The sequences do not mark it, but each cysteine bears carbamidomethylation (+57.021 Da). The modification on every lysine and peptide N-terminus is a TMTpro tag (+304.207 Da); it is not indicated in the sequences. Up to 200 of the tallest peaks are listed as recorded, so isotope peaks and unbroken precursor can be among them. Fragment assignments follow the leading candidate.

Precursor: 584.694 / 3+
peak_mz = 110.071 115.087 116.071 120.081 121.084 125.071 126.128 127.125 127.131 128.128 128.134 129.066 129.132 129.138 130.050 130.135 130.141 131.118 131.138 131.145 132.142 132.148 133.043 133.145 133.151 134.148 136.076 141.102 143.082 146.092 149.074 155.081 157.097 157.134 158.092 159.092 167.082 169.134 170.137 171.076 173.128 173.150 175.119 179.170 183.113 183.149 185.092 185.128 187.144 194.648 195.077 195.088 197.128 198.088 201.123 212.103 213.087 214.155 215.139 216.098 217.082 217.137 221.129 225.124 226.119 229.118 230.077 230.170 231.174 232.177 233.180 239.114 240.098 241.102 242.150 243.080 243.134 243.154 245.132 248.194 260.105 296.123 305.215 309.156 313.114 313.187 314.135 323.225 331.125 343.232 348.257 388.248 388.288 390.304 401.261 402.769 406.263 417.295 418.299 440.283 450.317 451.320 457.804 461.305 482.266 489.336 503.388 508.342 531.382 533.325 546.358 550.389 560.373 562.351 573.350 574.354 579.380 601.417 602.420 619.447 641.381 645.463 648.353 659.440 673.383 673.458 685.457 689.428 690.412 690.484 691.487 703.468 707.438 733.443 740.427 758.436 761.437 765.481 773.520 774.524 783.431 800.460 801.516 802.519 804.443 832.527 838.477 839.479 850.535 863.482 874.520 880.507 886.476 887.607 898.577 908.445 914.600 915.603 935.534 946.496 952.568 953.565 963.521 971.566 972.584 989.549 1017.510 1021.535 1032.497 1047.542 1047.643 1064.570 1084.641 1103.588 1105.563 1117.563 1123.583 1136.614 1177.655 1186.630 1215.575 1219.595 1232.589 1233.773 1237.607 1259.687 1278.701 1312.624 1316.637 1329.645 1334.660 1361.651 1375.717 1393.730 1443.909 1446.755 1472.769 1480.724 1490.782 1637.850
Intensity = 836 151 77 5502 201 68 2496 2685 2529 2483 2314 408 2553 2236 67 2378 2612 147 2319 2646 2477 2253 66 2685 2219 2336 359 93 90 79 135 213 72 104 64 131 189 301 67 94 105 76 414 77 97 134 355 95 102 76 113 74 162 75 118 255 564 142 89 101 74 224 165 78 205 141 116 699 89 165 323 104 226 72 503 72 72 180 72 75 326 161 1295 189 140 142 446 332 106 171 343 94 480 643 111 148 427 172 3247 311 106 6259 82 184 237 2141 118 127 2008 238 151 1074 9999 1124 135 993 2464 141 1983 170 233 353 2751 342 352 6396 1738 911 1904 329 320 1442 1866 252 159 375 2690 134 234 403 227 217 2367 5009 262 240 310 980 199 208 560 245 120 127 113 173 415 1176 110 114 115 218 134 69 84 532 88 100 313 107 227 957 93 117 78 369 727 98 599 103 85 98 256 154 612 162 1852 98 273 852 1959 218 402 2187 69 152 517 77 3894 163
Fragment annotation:
451.320,y1+
579.380,y2+
707.438,y3+
838.477,y4+
418.299,b1+
489.336,b2+
560.373,b3+
673.458,b4+
801.516,b5+
914.600,b6+
562.351,y2-NH3+
689.428,y3-H2O+
690.412,y3-NH3+
390.304,a1+
645.463,a4+
773.520,a5+
313.187,int. ALQ
305.215,whole tag
126.128,reporter ion
127.125,reporter ion
127.131,reporter ion
128.128,reporter ion
128.134,reporter ion
129.132,reporter ion
129.138,reporter ion
130.135,reporter ion
130.141,reporter ion
131.138,reporter ion
131.145,reporter ion
132.142,reporter ion
132.148,reporter ion
133.145,reporter ion
133.151,reporter ion
134.148,reporter ion
Top hit: LAALQLMQQK (prob. 99%)
PTMs: only the fixed ones; Theoretical neutral mass: 1751.0625 Da; Explained intensity: 54%; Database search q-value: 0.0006

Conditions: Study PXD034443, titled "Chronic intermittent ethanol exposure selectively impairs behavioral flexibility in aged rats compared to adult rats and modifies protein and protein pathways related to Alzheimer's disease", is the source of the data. The specimen is from Rattus norvegicus. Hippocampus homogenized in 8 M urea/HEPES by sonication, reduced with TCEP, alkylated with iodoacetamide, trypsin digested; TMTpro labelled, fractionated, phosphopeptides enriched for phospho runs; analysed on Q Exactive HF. Experimental condition: material: hippocampus; time: young adult (8 weeks old at start); tmt mix: ethanol gavage and water gavage rats; fraction: 1. The digesting enzyme was trypsin. The spectra were recorded on Q Exactive HF.